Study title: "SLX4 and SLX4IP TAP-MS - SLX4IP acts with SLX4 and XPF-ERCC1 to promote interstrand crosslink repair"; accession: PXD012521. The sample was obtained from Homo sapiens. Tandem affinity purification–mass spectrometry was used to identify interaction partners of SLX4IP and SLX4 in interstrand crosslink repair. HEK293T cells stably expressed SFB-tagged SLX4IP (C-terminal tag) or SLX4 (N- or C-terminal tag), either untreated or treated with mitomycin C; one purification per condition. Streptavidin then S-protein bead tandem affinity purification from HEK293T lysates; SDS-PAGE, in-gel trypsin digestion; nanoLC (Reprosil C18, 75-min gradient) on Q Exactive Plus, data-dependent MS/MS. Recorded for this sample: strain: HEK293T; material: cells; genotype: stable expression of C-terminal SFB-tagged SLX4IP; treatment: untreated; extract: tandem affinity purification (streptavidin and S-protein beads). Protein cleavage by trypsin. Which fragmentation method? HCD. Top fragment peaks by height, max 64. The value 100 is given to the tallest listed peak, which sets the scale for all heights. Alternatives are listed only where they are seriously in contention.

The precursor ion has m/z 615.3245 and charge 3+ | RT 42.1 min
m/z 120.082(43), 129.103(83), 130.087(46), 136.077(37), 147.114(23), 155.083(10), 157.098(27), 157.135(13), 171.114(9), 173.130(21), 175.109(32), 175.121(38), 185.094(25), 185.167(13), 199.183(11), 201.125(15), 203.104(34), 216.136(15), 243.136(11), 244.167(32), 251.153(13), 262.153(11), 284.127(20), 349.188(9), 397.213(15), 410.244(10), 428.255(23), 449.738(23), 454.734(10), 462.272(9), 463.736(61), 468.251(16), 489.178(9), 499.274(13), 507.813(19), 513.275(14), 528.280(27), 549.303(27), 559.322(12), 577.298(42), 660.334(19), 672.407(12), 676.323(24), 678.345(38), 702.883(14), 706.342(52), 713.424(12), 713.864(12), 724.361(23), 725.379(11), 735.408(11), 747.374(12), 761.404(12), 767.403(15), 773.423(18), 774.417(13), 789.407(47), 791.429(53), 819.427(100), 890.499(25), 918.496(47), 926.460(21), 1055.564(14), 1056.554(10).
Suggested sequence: TTSKEELHVLES[+27.9949]LSSR
Certainty: highly likely
Alternatives: -
Mods: formylation on S12 | Calculated mass: 1842.9323 Da | Precursor mass error: +10.5 ppm | Explained intensity: 46% | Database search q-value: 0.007 | Protein: Protein SLX4IP (SLX4IP, Q5VYV7) | Location: 353-368 | Order taken from the database: S3-K4
Interpreted peaks: internal LS-CO (173.13) | a2 (175.11) | y1 (175.12) | b2-H2O (185.09) | internal LS (201.13) | b2 (203.10) | internal SK (216.14) | internal EL (243.14) | internal LH (251.15) | y2 (262.15) | y3 (349.19) | b8-H2O++ (454.73) | y4 (462.27) | b8++ (463.74) | b9++ (513.28) | y9++ (528.28) | y5 (577.30) | b6 (676.32) | y6 (706.34) | y12++ (713.86) | b7 (789.41) | y7 (819.43) | y8 (918.50) | b8 (926.46) | y9 (1055.56)